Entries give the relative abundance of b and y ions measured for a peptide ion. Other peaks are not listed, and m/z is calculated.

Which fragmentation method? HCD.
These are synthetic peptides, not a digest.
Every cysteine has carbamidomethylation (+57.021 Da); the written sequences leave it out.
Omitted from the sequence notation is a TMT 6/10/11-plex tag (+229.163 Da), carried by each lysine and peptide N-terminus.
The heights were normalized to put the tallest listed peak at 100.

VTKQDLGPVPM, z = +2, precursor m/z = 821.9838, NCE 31
247.1111 38 y2
329.2386 3 b1
515.8185 31 b5²⁺
572.3605 10 b6²⁺
600.8713 20 b7²⁺
649.3976 23 b8²⁺
698.9318 100 b9²⁺
747.4583 1 b10²⁺
1030.6298 3 b5
1143.7137 2 b6
1200.7352 2 b7
1396.8564 3 b9

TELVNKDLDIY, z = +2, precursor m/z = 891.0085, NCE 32
331.2179 4 b1
460.2605 10 b2
572.3605 4 b6²⁺
573.3445 7 b3
629.8740 35 b7²⁺
672.4130 7 b4
686.4160 7 b8²⁺
743.9295 100 b9²⁺
786.4559 6 b5
800.4716 17 b10²⁺
995.5611 2 y6
1109.6040 4 y7
1208.6724 2 y8
1321.7565 2 y9
1450.7991 2 y10

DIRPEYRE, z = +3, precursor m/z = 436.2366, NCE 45
148.0604 5 y1
304.1616 3 y2
307.6948 7 b3²⁺
345.1971 100 b1
347.1638 4 y5²⁺
356.2212 2 b4²⁺
420.7425 12 b5²⁺
425.2143 2 y6²⁺
458.2812 11 b2
467.2249 27 y3
481.7563 18 y7²⁺
502.2741 2 b6²⁺
596.2675 8 y4
693.3203 24 y5

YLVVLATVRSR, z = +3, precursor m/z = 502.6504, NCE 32
175.1190 20 y1
209.6297 1 y3²⁺
259.1639 5 y4²⁺
262.1510 9 y2
309.6877 8 y5²⁺
345.2063 12 y6²⁺
393.2336 15 b1
401.7483 17 y7²⁺
418.2521 5 y3
451.2825 8 y8²⁺
500.8167 10 y9²⁺
506.3176 36 b2
517.3205 7 y4
557.3588 20 y10²⁺
605.3860 85 b3
618.3682 33 y5
622.9000 14 b9²⁺
666.4161 17 b10²⁺
689.4053 27 y6
704.4544 100 b4
802.4894 15 y7
817.5385 22 b5
888.5756 8 b6
901.5578 6 y8
989.6233 3 b7
1000.6262 2 y9

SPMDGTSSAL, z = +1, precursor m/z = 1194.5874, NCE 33
317.2022 48 b1
414.2550 1 b2
545.2955 12 b3
660.3224 100 b4
717.3439 11 b5
818.3915 13 b6
878.3924 20 y9
905.4236 11 b7
992.4556 13 b8
1063.4928 12 b9

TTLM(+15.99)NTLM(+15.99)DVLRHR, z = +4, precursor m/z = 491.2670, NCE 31
175.1190 16 y1
312.1779 4 y2
331.2179 6 b1
340.7194 17 y5²⁺
386.2134 1 y9³⁺
398.2328 6 y6²⁺
432.2656 58 b2
471.7505 22 y7²⁺
473.2395 2 y11³⁺
528.2925 36 y8²⁺
545.3496 100 b3
578.8164 21 y9²⁺
635.8379 48 y10²⁺
680.4315 3 y5
692.3850 16 b4
709.3556 7 y11²⁺
806.4280 3 b5
907.4756 1 b6

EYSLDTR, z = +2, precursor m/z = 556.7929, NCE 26
175.1190 2 y1
276.1666 100 y2
359.2128 2 b1
609.3082 1 b3
722.3922 1 b4
754.3730 1 y6
837.4192 87 b5
938.4669 1 b6

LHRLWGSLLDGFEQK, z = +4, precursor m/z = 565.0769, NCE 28
252.6708 9 y2²⁺
317.1921 7 y3²⁺
343.2543 1 b1
376.2757 64 y1
390.7263 2 y4²⁺
468.2925 2 b5²⁺
474.2803 6 b10³⁺
493.2874 7 b11³⁺
504.3343 65 y2
540.3192 5 b7²⁺
542.3102 2 b12³⁺
585.3244 1 b13³⁺
596.8613 36 b8²⁺
633.3769 24 y3
653.4033 19 b9²⁺
710.9167 27 b10²⁺
739.4275 100 b11²⁺
812.9617 38 b12²⁺
877.4830 12 b13²⁺